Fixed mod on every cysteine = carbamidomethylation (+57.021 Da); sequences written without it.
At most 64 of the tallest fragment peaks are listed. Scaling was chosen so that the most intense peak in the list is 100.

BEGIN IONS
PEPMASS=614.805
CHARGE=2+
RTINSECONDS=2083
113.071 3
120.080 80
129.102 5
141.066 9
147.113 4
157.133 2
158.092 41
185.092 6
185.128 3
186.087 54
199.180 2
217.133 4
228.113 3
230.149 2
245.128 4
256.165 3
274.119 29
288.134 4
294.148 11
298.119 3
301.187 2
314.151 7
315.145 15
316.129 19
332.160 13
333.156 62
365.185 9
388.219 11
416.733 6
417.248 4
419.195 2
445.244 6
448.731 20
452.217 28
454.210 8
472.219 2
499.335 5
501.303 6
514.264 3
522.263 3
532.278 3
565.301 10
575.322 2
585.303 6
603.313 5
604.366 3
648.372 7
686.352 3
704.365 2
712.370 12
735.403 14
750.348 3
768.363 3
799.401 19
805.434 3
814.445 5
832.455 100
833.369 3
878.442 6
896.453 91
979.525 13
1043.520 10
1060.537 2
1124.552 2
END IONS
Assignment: NAFPSFISAM(+15.99)K (99%)
PTMs: oxidation on M10
Theoretical neutral mass: 1227.5958 Da
Bond coverage: 9 of 10
Organism: Flavobacterium johnsoniae
Precursor neutral mass: 1227.595 Da
Stretches of unproven order: N1-A2
Peak assignments:
- 147.113: y1
- 294.148: y2
- 365.185: y3
- 452.217: y4
- 565.301: y5
- 712.370: y6
- 799.401: y7
- 896.453: y8
- 448.731: y8++
- 1043.520: y9
- 522.263: y9++
- 186.087: b2
- 333.156: b3
- 129.102: y1-H2O
- 230.149: y2-CH4SO
- 301.187: y3-CH4SO
- 388.219: y4-CH4SO
- 501.303: y5-CH4SO
- 648.372: y6-CH4SO
- 735.403: y7-CH4SO
- 832.455: y8-CH4SO
- 878.442: y8-H2O
- 416.733: y8-CH4SO++
- 979.525: y9-CH4SO
- 315.145: b3-H2O
- 316.129: b3-NH3
- 158.092: a2
- 185.092: int(PS)
- 217.133: int(FP-CO)
- 245.128: int(FP)
- 314.151: int(FPS-H2O)
- 332.160: int(FPS)
- 419.195: int(ISAM(+15.99))
- 445.244: int(PSFI)
- 532.278: int(PSFIS)
- 603.313: int(PSFISA)
- 120.080: Imm-F

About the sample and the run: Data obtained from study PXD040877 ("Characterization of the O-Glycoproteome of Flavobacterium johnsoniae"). Derived from Flavobacterium johnsoniae UW101. Experimental condition: strain: UW101; extract: SDS-PAGE gel bands, trypsin digest. Protein digestion was performed with trypsin. Which instrument? Orbitrap Fusion Lumos.